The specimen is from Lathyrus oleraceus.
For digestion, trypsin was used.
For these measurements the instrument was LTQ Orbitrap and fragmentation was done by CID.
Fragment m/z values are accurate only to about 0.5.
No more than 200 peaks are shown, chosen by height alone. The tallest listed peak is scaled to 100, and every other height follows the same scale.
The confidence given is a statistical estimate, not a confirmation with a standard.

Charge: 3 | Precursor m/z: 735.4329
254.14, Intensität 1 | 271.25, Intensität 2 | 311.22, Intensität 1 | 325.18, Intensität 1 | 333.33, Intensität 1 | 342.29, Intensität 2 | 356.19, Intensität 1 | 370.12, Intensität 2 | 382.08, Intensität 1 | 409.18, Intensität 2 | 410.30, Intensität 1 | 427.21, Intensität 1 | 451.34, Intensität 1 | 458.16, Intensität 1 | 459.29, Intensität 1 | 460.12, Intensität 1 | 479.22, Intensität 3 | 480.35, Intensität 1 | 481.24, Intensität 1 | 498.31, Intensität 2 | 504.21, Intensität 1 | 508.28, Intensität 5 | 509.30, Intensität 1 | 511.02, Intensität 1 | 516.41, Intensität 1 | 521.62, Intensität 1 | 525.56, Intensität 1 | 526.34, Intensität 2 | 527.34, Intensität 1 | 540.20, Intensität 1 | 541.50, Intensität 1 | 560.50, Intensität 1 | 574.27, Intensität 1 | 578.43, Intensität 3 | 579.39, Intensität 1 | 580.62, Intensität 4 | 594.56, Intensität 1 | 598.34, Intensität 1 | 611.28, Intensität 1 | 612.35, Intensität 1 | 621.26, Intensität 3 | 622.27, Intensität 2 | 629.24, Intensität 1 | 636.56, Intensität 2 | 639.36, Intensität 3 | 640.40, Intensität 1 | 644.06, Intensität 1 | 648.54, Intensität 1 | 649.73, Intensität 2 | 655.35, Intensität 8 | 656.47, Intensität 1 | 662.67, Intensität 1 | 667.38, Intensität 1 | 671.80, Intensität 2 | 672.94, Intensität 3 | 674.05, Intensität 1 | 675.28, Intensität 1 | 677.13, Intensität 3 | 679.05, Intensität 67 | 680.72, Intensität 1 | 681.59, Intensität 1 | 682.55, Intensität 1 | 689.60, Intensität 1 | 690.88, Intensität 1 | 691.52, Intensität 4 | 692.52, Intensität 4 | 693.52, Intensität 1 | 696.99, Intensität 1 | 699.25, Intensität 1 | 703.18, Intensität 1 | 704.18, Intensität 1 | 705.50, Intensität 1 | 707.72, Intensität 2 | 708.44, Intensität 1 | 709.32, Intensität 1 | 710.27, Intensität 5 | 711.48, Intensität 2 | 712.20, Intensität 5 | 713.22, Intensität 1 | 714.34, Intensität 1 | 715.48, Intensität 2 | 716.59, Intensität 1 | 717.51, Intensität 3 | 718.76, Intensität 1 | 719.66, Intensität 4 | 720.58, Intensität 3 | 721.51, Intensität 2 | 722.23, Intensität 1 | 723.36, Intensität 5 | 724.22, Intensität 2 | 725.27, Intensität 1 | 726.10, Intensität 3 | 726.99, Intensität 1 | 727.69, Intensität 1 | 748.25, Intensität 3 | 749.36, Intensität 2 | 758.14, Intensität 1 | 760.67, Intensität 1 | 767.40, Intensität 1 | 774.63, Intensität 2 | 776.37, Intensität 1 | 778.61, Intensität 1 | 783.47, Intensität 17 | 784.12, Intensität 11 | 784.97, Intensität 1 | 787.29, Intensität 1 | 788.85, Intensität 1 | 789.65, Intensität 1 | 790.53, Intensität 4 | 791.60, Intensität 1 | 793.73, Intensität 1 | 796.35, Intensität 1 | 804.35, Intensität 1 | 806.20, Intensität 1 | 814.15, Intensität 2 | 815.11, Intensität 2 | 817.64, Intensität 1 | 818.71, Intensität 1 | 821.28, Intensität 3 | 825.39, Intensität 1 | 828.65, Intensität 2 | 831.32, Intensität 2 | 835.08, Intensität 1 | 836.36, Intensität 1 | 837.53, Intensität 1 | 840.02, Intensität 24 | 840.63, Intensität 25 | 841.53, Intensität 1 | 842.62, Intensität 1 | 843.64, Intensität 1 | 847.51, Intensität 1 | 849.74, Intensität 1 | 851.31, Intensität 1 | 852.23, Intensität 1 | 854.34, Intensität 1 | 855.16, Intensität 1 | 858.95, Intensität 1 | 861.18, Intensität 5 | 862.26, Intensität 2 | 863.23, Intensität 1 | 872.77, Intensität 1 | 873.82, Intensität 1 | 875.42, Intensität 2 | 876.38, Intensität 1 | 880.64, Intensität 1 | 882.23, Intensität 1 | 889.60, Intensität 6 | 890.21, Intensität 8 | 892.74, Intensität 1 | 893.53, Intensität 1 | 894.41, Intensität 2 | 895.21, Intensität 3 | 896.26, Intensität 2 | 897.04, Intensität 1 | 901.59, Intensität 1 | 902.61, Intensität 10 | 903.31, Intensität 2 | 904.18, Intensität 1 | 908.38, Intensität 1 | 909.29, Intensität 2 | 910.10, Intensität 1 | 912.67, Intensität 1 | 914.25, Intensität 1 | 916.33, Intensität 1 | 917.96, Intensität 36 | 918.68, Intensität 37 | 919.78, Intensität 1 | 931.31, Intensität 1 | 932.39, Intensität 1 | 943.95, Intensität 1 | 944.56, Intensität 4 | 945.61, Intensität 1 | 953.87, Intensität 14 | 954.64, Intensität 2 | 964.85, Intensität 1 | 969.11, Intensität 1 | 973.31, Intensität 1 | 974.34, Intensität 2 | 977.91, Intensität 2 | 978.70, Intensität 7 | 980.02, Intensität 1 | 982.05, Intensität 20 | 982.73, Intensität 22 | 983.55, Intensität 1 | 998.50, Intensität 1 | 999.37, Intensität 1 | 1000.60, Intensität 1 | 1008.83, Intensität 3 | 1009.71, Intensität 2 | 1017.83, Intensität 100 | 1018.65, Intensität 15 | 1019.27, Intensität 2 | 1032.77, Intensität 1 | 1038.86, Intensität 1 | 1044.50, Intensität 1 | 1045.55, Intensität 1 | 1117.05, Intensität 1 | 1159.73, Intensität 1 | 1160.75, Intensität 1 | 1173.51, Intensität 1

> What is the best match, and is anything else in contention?
AVAGAGVLAGYDKLQVLVFGKK 0.99

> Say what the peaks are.
  370.12 b5
  479.22 y4
  480.35 y4 isotope
  508.28 b7-H2O
  509.30 b7-H2O isotope
  639.36 b8
  640.40 b8 isotope
  655.35 y19+++
  679.05 y20+++
  691.52 y6
  719.66 y12++
  783.47 y14++
  790.53 y7
  791.60 y7 isotope
  814.15 b17++
  840.02 y15++
  889.60 y16++
  917.96 y17++
  918.68 y8
  919.78 y8 isotope
  953.87 y18++
  982.05 y19++
  1017.83 y20++

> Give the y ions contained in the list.
y4, y6, y7, y8, y12, y14, y15, y16, y17, y18, y19 and y20.

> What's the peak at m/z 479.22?
At m/z 479.22 the ion is y4, which denotes the last 4 residues (FGKK), charge 1+.

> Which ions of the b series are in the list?
b5, b8 and b17.

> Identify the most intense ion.
The peak at m/z 1017.83 is the ion y20++, which here means the last 20 residues (AGAGVLAGYDKLQVLVFGKK), charge 2+.